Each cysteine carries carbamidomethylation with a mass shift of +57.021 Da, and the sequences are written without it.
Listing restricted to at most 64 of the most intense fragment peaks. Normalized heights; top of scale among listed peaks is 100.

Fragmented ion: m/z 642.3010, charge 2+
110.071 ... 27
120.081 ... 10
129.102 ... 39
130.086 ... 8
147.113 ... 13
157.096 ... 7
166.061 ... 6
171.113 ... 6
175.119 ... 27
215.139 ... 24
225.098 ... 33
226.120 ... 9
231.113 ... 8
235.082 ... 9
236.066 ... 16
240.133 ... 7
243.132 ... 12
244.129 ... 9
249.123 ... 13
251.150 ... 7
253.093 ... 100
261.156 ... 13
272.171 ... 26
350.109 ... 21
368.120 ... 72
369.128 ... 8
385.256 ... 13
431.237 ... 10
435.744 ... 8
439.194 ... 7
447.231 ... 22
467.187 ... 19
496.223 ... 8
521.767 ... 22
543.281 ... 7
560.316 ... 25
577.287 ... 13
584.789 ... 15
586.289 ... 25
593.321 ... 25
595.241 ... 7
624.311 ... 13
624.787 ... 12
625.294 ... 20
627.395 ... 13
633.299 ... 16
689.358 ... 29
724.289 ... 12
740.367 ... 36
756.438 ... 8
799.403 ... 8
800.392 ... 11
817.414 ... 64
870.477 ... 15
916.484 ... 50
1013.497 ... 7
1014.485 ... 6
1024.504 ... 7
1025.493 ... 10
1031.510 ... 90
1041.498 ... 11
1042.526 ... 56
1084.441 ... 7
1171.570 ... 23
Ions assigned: 175.119 (y1 +R) | 447.231 (y4 +GSQ) | 560.316 (y5 +L) | 689.358 (y6 +E) | 817.414 (y7 +Q) | 916.484 (y8 +V) | 1031.510 (y9 +D) | 584.789 (y10^2+ +H) | 253.093 (b2 +DH) | 368.120 (b3 +D) | 467.187 (b4 +V) | 595.241 (b5 +Q) | 724.289 (b6 +E) | 799.403 (y7-H2O) | 800.392 (y7-NH3) | 1013.497 (y9-H2O) | 1014.485 (y9-NH3) | 235.082 (b2-H2O) | 350.109 (b3-H2O) | 225.098 (a2) | 439.194 (a4) | 633.299 (prec-H2O^2+) | 171.113 (int LG) | 110.071 (H immonium)
Top candidate: DHDVQELGSQR, secure, 99%
Modifications: none; Formula: C51H82N18O21; Mass error: -2.1 ppm; Explained intensity: 54%; Bond coverage: 8 of 10; From protein: Ribonuclease P protein subunit p29 (Pop4, Q9CR08); Order not fixed by the main ion series: G8-Q10
Further peaks fit a co-eluting peptide: IEGDNENKLPR/2 at m/z 642.83, with 243.132 (b2) | 272.171 (y2) | 385.256 (y3) | 627.395 (y5) | 756.438 (y6) | 870.477 (y7) | 1042.526 (y9) | 1171.570 (y10)

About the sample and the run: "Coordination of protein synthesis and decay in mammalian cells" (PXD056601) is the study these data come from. Sample organism: Mus musculus. Cleavage enzyme: trypsin. Measured on Orbitrap Exploris 480 (HCD).